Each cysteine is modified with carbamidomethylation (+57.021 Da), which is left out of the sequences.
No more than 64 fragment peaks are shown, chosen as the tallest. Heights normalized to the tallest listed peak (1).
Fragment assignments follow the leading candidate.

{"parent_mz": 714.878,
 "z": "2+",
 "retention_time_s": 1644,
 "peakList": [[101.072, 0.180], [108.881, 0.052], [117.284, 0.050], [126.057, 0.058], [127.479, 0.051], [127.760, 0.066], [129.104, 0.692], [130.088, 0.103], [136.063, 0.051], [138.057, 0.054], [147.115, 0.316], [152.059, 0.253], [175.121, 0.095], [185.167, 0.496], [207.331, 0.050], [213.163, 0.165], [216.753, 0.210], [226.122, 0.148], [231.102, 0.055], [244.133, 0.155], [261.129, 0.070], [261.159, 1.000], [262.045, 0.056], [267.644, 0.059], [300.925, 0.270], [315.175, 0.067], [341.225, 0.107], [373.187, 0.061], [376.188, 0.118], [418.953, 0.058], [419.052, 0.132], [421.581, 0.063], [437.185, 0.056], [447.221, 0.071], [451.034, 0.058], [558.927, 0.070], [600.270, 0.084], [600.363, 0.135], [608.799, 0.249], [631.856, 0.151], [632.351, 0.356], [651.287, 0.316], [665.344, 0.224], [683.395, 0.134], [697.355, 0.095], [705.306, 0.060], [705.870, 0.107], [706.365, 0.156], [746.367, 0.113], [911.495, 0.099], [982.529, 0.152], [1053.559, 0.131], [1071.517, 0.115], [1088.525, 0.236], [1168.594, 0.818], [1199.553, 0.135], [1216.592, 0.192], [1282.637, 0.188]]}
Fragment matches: 101.072 imm Q, 129.104 y1-H2O, 130.088 y1-NH3, 147.115 y1, 185.167 a2, 213.163 b2, 244.133 y2-NH3, 261.159 y2, 341.225 b3, 376.188 y3, 447.221 y4, 608.799 y11(2+), 665.344 y12(2+), 683.395 b6, 705.870 precursor-H2O(2+), 706.365 precursor-NH3(2+), 746.367 y7, 911.495 b8, 982.529 b9, 1053.559 b10, 1088.525 y10, 1168.594 b11, 1199.553 y11-NH3, 1216.592 y11, 1282.637 b12
Proposed sequence: VLQGERPMAADNK (99%)
Calculated mass: 1427.7191 Da | Share of listed intensity explained: 64% | Backbone bonds with an ion: 9 of 12 | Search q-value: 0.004 | Observed mass: 1427.741 Da | Cleavage: one end was not made by the enzyme

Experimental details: Recorded for this sample: material: bacterial cells; medium: meat simulation medium; time: exponential growth phase. The peptides come from proteins digested with trypsin. The fragmentation method was HCD, and the measurements were made on Q Exactive HF-X.